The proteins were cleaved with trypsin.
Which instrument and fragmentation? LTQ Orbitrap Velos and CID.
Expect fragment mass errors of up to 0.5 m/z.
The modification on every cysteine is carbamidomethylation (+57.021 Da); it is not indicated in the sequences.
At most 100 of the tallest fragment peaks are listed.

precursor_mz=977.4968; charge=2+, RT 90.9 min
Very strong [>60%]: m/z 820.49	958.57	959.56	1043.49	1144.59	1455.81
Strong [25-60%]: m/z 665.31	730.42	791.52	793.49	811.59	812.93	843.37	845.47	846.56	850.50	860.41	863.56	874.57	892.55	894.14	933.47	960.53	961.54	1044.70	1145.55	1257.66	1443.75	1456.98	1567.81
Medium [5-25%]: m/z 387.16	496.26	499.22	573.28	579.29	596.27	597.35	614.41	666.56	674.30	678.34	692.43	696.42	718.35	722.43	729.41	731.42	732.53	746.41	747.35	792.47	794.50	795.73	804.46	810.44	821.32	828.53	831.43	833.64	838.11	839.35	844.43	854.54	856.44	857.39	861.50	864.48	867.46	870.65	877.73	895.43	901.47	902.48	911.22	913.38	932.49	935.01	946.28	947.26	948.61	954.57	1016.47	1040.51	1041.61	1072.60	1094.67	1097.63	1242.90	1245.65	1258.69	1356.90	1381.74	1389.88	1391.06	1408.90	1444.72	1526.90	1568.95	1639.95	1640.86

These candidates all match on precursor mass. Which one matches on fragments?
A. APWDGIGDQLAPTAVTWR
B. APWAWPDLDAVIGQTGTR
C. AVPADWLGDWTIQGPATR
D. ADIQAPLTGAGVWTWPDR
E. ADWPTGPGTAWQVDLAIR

Pick D, ADIQAPLTGAGVWTWPDR.

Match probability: 99%
Matched peaks: 387.16: y3, 573.28: y4, 674.30: y5, 860.41: y6, 959.56: y7, 1016.47: y8, 1144.59: y10, 1245.65: y11, 1455.81: y13, 1526.90: y14, 499.22: b5, 596.27: b6, 810.44: b8, 867.46: b9, 1094.67: b12, 1381.74: b14, 1567.81: b15, 843.37: y6-NH3, 579.29: b6-NH3, 692.43: b7-NH3, 793.49: b8-NH3, 850.50: b9-NH3, 794.50: b8-NH3 isotope, 844.43: y6-NH3 isotope, 861.50: y6 isotope, 960.53: y7 isotope, 1145.55: y10 isotope, 1456.98: y13 isotope, 1568.95: b15 isotope